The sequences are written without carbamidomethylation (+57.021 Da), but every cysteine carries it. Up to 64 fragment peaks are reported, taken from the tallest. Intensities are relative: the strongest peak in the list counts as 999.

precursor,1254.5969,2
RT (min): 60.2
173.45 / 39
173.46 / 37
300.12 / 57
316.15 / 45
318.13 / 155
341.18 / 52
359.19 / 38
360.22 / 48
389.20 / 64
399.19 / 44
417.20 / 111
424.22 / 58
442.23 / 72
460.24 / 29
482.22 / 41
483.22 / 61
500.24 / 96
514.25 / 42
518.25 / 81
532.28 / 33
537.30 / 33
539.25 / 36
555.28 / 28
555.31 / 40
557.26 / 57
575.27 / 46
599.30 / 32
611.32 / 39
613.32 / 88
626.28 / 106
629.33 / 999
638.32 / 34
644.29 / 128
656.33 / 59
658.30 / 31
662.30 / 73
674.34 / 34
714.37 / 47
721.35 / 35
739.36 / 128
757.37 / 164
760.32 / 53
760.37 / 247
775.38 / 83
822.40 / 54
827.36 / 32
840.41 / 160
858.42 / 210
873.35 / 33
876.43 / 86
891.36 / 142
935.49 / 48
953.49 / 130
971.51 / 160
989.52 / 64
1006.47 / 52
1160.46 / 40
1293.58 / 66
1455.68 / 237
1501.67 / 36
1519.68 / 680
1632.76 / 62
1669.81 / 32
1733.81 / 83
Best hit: TTDVTGSITLPEGTEM(ox)VMPGDNVK, probability 0.98
Precursor error: +0.8 ppm; Explained intensity: 71%; Bonds covered: 14 of 23; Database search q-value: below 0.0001; Observed mass: 2507.179 Da; Order not fixed by the main ion series: T1-D3, P11-E12, G13-E15, M16-V17, G20-D21, N22-K24
Annotation: 300.12 is b3-H2O, 316.15 is TDV internal, 318.13 is b3, 359.19 is TGSI internal, 360.22 is y3, 389.20 is a4, 399.19 is b4-H2O, 417.20 is b4, 483.22 is PGDNV internal, 500.24 is b5-H2O, 518.25 is b5, 532.28 is y5, 557.26 is b6-H2O, 575.27 is b6, 611.32 is y6-H2O, 629.33 is y6, 644.29 is b7-H2O, 662.30 is b7, 757.37 is b8-H2O, 760.37 is y7, 775.38 is b8, 858.42 is b9-H2O, 876.43 is b9, 971.51 is b10-H2O, 989.52 is b10, 1006.47 is y9, 1293.58 is y12, 1455.68 is y14-CH4SO, 1501.67 is y14-H2O, 1519.68 is y14, 1632.76 is y15, 1669.81 is y16-CH4SO, 1733.81 is y16

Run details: Organisms in this study: Sulfurospirillum multivorans and Sulfurospirillum cavolei NBRC 109482. Experimental condition: material: cells; extract: crude extract, short SDS gel cleanup. Digestion: trypsin. Instrument = Orbitrap Fusion; fragmentation = HCD.